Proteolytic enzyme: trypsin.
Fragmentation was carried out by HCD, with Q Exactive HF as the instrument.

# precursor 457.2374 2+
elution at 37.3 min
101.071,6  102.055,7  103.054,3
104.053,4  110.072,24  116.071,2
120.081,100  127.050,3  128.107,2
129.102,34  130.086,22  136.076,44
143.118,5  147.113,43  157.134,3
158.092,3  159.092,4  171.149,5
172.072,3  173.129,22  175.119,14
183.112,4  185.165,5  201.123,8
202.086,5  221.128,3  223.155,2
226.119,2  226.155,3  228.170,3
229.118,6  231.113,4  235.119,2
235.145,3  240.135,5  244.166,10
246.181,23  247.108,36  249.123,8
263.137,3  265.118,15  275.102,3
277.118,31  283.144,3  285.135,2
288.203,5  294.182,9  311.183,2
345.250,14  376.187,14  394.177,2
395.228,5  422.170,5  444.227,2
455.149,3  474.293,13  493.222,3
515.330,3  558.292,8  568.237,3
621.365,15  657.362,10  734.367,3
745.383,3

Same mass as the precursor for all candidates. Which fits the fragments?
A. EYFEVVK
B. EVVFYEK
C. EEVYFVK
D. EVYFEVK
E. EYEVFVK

Answer: A

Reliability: 0.99
Labelled peaks:
102.055 → a1+
120.081 → Imm-F
129.102 → y1-H2O+
130.086 → y1-NH3+
136.076 → Imm-Y
147.113 → y1+
201.123 → int EV-CO
228.170 → y2-H2O+
229.118 → int EV
246.181 → y2+
249.123 → int FE-CO
265.118 → a2+
275.102 → b2-H2O+
277.118 → int FE
311.183 → y5++
345.250 → y3+
376.187 → int FEV
422.170 → b3-H2O+
474.293 → y4+
621.365 → y5+